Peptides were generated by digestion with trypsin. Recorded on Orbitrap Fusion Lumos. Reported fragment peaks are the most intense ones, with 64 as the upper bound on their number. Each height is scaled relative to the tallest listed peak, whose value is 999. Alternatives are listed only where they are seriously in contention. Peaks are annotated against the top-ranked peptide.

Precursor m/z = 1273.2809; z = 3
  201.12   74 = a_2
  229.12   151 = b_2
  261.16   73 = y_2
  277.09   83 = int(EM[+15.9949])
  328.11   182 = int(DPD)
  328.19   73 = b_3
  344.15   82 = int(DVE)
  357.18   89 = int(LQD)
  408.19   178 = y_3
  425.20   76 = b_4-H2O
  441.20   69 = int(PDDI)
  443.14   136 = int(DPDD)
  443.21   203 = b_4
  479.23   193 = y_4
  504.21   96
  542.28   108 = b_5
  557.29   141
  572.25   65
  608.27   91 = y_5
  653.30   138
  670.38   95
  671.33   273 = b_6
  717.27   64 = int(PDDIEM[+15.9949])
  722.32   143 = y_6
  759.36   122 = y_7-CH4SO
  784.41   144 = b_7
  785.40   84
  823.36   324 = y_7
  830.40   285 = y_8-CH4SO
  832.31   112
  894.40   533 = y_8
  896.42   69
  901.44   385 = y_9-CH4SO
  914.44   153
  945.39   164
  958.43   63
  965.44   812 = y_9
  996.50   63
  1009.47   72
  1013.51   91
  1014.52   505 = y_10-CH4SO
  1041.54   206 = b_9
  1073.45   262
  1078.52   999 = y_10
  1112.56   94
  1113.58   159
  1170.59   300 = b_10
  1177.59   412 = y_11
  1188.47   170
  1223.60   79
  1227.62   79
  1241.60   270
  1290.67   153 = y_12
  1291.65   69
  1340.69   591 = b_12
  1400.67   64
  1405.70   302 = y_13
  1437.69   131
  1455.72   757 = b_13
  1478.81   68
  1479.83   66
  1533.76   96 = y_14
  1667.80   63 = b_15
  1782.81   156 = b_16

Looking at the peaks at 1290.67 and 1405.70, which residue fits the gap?
gap=115.03; residue=aspartate (D); residue mass=115.03

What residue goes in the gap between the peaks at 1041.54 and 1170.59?
Subtraction gives 129.05, which matches the residue mass of glutamate (E) (129.04).

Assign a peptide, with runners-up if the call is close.
EVVDVEIKEEAVDPDDIEM[+15.9949]LQDLVLAATNEAM[+15.9949]NK
Match confidence: 99%
Other contenders: nothing close

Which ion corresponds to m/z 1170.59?
The peak at m/z 1170.59 is b_10: the first 10 residues (EVVDVEIKEE), charge 1+.